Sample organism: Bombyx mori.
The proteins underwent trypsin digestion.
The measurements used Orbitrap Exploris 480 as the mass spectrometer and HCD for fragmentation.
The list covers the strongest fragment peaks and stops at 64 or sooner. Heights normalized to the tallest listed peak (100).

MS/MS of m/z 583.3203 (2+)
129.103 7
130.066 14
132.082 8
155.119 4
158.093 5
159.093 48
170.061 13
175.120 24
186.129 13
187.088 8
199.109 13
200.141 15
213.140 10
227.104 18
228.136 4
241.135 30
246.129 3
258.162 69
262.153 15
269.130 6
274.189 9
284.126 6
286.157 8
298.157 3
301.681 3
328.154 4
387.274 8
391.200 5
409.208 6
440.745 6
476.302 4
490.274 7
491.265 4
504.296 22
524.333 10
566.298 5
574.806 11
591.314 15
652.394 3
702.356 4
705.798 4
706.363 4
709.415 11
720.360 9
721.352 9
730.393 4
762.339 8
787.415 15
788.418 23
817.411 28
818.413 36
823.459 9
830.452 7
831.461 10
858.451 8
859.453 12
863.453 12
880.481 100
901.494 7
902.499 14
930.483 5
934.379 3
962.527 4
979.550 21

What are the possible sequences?
WVGNGQHIVR, very high, 99%

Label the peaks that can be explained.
{"y1 +R": 175.120, "y2 +V": 274.189, "y3 +I": 387.274, "y4 +H": 524.333, "y5 +Q": 652.394, "y6 +G": 709.415, "y7 +N": 823.459, "y8 +G": 880.481, "y8^2": 440.745, "y9 +V": 979.550, "y9^2": 490.274, "b2 +WV": 286.157, "y1-NH3": 158.093, "y8-NH3": 863.453, "y9-NH3": 962.527, "b7-NH3": 762.339, "a2": 258.162, "precursor-NH3^2": 574.806, "immonium W": 159.093}

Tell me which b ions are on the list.
b2.